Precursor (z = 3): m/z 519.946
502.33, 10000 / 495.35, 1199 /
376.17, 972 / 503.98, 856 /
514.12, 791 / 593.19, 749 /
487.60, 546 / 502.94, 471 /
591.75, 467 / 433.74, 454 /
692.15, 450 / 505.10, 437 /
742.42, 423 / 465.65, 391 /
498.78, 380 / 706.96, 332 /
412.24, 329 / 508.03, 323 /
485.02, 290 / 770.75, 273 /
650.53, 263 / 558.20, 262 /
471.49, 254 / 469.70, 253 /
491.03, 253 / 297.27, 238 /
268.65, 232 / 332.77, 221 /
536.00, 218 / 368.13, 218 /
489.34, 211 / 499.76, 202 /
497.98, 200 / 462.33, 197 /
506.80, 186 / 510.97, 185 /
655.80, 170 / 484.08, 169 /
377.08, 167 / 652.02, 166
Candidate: (+229.16)-YTVVMDDEK(+229.16) (prob. 90%)
Mods: a TMT 6/10/11-plex tag on the N-terminus and a TMT 6/10/11-plex tag on K9; Formula: C63[13C]8H114N12[15N]2O22S; Matched intensity: 12%; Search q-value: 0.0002; Observed mass: 1556.816 Da
Peak labels:
368.13,y4 2+
376.17,y1
377.08,y1 isotope
433.74,y5 2+
593.19,b3
692.15,b4

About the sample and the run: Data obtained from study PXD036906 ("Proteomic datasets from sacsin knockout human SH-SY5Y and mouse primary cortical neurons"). Sample species: Mus musculus. enzyme=trypsin. Fragmentation by CID. Fragment masses are of low resolution, good to about 0.5 m/z.